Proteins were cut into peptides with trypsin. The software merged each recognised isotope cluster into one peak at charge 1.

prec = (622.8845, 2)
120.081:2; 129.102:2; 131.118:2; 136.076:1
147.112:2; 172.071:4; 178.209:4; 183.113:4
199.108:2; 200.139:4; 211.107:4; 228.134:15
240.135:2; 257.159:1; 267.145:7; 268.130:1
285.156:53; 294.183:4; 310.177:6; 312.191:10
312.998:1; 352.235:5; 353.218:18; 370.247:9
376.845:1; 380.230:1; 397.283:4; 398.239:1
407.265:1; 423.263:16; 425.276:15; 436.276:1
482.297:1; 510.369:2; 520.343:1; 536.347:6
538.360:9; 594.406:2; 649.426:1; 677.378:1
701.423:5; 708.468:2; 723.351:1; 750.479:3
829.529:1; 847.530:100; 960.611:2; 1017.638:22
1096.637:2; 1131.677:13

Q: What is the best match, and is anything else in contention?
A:
#1 INGLPTLILYK, probability 99%

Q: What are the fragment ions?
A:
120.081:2 [?]; 129.102:2 [y1-H2O]; 131.118:2 [?]; 136.076:1 [imm. Y]
147.112:2 [y1]; 172.071:4 [internal NG]; 178.209:4 [?]; 183.113:4 [?]
199.108:2 [internal PT]; 200.139:4 [a2]; 211.107:4 [b2-NH3]; 228.134:15 [b2]
240.135:2 [?]; 257.159:1 [a3]; 267.145:7 [b3-H2O]; 268.130:1 [b3-NH3]
285.156:53 [b3]; 294.183:4 [internal LPT-H2O]; 310.177:6 [y2]; 312.191:10 [internal LPT]
312.998:1 [?]; 352.235:5 [?]; 353.218:18 [?]; 370.247:9 [a4]
376.845:1 [?]; 380.230:1 [b4-H2O]; 397.283:4 [?]; 398.239:1 [b4]
407.265:1 [?]; 423.263:16 [y3]; 425.276:15 [internal LPTL]; 436.276:1 [?]
482.297:1 [?]; 510.369:2 [?]; 520.343:1 [?]; 536.347:6 [y4]
538.360:9 [internal PTLIL]; 594.406:2 [?]; 649.426:1 [y5]; 677.378:1 [?]
701.423:5 [internal PTLILY]; 708.468:2 [?]; 723.351:1 [?]; 750.479:3 [y6]
829.529:1 [y7-H2O]; 847.530:100 [y7]; 960.611:2 [y8]; 1017.638:22 [y9]
1096.637:2 [?]; 1131.677:13 [y10]